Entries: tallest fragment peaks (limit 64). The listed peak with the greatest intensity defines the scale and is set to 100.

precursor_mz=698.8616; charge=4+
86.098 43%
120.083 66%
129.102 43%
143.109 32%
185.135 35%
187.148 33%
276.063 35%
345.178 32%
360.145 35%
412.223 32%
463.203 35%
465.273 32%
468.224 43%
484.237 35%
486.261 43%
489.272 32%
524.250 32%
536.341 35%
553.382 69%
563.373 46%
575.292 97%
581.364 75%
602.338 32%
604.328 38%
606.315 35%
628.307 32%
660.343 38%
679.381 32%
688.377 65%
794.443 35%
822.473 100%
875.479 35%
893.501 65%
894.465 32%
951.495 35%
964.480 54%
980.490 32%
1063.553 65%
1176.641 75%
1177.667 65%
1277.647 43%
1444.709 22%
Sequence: VPGLTLPSGAFSDC[Carbamidomethyl]LTIVEFLHSFGK
Estimated confidence: high, 90%
Modified residues: carbamidomethylation on C14
Elemental formula: C129H198N30O37S
Monoisotopic mass: 2791.4255 Da
Error: -2.9 ppm
Explained intensity: 41%
Cleavages seen: 8 of 25
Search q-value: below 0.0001
Protein: Bromodomain adjacent to zinc finger domain protein 2A (BAZ2A, Q9UIF9)
Residues whose order the peaks leave open: V1-L6, P7-G9, F11-T16, E19-F20, H22-K26
Fragment ions: y5 at 575.29, y6 at 688.38, y8 at 964.48, y9 at 1063.55, y10 at 1176.64, b6 at 581.36, b9 at 822.47, b10 at 893.50, y1-18 at 129.10, int IVEF at 489.27, immonium L/I at 86.10, immonium F at 120.08

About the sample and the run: The sample was prepared from Homo sapiens. Sample details: material: induced pluripotent stem cells; strain: 32R1-P32. The protease used was trypsin. Acquired on TripleTOF 5600.